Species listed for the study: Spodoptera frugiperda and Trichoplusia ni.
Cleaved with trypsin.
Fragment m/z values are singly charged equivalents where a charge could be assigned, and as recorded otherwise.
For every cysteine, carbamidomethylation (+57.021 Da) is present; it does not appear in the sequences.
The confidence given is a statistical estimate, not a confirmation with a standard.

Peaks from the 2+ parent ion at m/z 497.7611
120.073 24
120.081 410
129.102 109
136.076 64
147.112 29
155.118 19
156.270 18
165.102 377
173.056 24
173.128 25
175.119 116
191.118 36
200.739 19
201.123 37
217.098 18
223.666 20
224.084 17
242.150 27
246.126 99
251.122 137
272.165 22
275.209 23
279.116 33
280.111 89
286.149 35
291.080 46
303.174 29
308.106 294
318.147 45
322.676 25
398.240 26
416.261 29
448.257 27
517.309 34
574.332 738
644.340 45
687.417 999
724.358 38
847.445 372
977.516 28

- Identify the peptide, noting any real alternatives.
  FCLGTIQR
Assignment confidence: 0.99

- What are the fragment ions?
  120.081 is Imm-F | 175.119 is y_1 | 242.150 is int. IQ | 280.111 is a_2 | 286.149 is y_2-NH3 | 303.174 is y_2 | 308.106 is b_2 | 416.261 is y_3 | 517.309 is y_4 | 574.332 is y_5 | 687.417 is y_6 | 847.445 is y_7